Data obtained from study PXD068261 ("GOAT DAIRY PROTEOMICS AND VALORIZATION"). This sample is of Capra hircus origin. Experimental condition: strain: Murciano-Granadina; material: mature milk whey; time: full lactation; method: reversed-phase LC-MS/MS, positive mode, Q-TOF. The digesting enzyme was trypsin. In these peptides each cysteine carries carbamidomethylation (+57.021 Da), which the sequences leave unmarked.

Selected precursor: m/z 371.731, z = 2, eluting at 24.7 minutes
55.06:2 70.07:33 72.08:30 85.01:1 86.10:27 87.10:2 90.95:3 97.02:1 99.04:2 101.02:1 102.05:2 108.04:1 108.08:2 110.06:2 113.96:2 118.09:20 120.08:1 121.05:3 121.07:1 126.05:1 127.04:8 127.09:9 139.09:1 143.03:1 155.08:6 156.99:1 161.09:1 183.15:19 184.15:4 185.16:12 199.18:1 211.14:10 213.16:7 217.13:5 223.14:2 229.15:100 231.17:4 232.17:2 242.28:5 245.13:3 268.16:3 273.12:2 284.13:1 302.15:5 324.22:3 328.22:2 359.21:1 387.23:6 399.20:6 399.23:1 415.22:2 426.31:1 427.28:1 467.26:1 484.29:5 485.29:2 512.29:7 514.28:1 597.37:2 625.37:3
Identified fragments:
| m/z | ion |
|---|---|
| 118.09 | y1 +V |
| 231.17 | y2 +L |
| 155.08 | b2 +GP |
| 302.15 | b3 +F |
| 399.20 | b4 +P |
| 512.29 | b5 +I |
| 625.37 | b6 +L |
| 213.16 | y2-H2O |
| 284.13 | b3-H2O |
| 127.09 | a2 |
| 484.29 | a5 |
| 597.37 | a6 |
| 324.22 | internal PIL |
| 70.07 | imm(P) |
| 72.08 | imm(V) |
| 86.10 | imm(L/I) |
| 120.08 | imm(F) |
| 87.10 | imm(L/I) isotope |
Interpretation: GPFPILV
Probability: 45%
Also possible: GPFPIIV (45%)
Leucine and isoleucine cannot be told apart here.
Observed mass: 741.447 Da